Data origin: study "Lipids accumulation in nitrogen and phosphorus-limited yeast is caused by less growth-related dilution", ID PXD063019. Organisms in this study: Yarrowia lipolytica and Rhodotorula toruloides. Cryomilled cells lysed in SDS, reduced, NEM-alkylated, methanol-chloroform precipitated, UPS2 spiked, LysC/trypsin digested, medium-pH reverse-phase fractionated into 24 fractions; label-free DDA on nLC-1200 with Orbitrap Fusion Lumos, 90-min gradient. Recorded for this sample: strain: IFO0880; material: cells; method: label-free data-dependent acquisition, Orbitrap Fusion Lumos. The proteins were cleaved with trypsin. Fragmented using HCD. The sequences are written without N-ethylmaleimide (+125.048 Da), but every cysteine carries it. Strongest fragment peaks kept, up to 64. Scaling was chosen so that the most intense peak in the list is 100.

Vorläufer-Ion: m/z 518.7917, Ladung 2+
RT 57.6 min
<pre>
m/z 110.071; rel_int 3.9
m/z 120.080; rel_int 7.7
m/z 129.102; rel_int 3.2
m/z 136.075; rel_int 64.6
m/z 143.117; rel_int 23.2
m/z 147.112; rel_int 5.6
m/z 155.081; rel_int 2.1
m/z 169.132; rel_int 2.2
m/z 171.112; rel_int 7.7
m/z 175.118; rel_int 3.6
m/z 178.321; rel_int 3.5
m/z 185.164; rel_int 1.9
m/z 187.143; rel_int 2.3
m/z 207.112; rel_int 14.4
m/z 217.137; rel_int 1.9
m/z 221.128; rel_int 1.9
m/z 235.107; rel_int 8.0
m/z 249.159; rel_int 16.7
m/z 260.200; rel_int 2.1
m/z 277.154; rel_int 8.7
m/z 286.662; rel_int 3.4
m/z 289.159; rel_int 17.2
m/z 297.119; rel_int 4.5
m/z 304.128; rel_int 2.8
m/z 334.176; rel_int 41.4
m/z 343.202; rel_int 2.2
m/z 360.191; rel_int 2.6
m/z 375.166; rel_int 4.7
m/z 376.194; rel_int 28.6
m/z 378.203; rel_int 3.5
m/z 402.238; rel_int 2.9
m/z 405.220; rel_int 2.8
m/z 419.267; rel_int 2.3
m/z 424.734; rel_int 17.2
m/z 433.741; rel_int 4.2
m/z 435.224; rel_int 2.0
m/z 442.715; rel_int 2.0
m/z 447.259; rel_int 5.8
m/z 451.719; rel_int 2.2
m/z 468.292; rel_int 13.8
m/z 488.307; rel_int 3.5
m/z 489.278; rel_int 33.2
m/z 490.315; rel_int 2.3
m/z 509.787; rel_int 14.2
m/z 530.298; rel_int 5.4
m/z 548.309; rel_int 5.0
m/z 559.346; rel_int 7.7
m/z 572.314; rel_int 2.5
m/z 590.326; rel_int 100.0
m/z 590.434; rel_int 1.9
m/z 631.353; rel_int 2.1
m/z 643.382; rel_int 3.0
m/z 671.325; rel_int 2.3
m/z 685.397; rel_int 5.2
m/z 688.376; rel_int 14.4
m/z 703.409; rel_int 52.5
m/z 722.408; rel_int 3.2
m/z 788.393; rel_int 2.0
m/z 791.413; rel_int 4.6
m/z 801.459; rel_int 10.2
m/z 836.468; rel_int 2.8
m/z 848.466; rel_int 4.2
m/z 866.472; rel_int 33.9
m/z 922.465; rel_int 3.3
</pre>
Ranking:
#1 GLYLTLSGGR (0.50)
#2 GIYLTLSGGR (0.50)
What each peak is under the best match:
136.075	immonium Y
143.117	a2
171.112	b2
175.118	y1
249.159	LY-CO internal
277.154	LY internal
286.662	y6-H2O^2
289.159	y3
334.176	b3
343.202	y7-H2O^2
360.191	YLT-H2O internal
376.194	y4
378.203	YLT internal
419.267	a4
424.734	y8-H2O^2
433.741	y8^2
447.259	b4
489.278	y5
509.787	p-H2O^2
530.298	b5-H2O
548.309	b5
572.314	y6-H2O
590.326	y6
643.382	b6-H2O
685.397	y7-H2O
703.409	y7
848.466	y8-H2O
866.472	y8